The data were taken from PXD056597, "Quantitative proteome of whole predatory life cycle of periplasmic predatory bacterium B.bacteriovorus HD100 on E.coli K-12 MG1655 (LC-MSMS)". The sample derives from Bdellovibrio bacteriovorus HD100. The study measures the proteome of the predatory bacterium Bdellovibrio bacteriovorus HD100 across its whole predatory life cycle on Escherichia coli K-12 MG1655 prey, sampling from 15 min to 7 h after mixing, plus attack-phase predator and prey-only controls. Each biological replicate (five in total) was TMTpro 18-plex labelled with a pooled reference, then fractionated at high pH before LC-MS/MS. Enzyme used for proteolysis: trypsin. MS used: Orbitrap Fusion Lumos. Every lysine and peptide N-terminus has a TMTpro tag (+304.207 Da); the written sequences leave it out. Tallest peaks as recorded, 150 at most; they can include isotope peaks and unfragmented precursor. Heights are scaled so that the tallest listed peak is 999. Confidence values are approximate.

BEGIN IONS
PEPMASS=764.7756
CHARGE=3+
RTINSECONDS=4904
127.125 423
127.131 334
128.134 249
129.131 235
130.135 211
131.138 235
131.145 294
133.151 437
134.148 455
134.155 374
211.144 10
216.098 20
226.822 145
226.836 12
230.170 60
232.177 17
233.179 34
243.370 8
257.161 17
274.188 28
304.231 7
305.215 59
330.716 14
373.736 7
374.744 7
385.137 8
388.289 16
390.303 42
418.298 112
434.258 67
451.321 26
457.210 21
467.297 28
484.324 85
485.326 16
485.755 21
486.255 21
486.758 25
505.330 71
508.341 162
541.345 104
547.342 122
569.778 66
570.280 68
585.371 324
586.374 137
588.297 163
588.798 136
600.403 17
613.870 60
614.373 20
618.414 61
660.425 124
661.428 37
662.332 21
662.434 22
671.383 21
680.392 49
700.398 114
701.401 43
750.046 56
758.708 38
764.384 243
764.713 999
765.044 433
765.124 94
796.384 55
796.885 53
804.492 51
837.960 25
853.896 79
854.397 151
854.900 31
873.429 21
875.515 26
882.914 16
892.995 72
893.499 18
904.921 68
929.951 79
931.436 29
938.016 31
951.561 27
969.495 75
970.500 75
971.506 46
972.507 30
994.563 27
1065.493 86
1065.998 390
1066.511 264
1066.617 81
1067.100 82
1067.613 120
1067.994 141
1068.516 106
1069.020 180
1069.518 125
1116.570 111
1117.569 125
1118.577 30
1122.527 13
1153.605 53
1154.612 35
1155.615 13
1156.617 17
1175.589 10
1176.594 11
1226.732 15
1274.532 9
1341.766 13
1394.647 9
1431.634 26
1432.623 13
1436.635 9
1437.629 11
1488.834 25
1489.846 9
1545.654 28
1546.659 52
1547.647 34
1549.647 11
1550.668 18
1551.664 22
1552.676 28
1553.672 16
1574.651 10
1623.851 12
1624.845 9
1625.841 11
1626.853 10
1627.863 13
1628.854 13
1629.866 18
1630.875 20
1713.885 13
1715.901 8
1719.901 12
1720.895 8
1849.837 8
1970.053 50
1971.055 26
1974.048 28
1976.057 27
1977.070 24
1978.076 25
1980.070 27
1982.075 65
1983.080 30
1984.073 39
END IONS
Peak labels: 451.321 is y1+ +K; 508.341 is y2+ +G; 680.392 is y4+ +GD; 1226.732 is y6+ +KN; 613.870 is y6++; 1341.766 is y7+ +D; 671.383 is y7++; 1488.834 is y8+ +F; 837.960 is y9++ +W; 938.016 is y11++ +SL; 418.298 is b1+ +L; 505.330 is b2+ +S; 618.414 is b3+ +L; 804.492 is b4+ +W; 951.561 is b5+ +F; 892.995 is b10++; 600.403 is b3-H2O+; 390.303 is a1+; 305.215 is whole tag; 127.125 is tag reporter; 127.131 is tag reporter; 128.134 is tag reporter; 129.131 is tag reporter; 130.135 is tag reporter; 131.138 is tag reporter; 131.145 is tag reporter; 133.151 is tag reporter; 134.148 is tag reporter; 134.155 is tag reporter; 614.373 is y6++ iso1; 893.499 is b10++ iso1; 1489.846 is y8+ iso1
Peptide call: LSLWFDKNGDGK
Confidence: 0.99
PTMs: only the fixed ones; Elemental formula: C87[13C]21H169N19[15N]6O28; Calculated monoisotopic mass: 2291.3096 Da; Mass error: -2.0 ppm; Bonds covered: 9 of 11; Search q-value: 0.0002; Protein: EF-hand domain-containing protein (Bd2723, Q6MJP7); Location: 310-321; Protein's organism: Bdellovibrio bacteriovorus; Order not fixed by the main ion series: K7-N8, G9-D10